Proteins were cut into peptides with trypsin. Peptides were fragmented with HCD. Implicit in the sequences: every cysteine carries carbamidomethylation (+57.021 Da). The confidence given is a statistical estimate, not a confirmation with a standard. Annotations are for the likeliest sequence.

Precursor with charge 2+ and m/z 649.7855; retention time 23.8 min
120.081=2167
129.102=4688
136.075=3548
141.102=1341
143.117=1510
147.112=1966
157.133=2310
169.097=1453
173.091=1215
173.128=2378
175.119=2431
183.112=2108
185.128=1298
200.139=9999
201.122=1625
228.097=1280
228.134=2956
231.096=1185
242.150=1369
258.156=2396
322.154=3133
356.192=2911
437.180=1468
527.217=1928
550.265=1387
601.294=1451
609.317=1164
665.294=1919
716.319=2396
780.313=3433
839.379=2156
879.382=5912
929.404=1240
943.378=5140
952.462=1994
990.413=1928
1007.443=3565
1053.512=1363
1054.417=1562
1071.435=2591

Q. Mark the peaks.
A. 175.12 y1, 322.15 y2, 437.18 y3, 550.27 y4, 665.29 y5, 780.31 y6, 943.38 y7, 1071.44 y8, 228.13 b2, 356.19 b3, 258.16 y2-CH4SO, 601.29 y5-CH4SO, 716.32 y6-CH4SO, 879.38 y7-CH4SO, 1007.44 y8-CH4SO, 1054.42 y8-NH3, 527.22 y8-H2O(2+), 200.14 a2, 242.15 int(LQ), 136.08 Imm-Y

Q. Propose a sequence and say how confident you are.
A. NLQYDDIDM[Oxidation]R (99%)

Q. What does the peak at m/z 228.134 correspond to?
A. m/z 228.134 corresponds to b2, i.e. the first 2 residues (NL), charge 1+.

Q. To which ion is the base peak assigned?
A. m/z 200.139 is a2: the first 2 residues (NL), charge 1+, minus CO.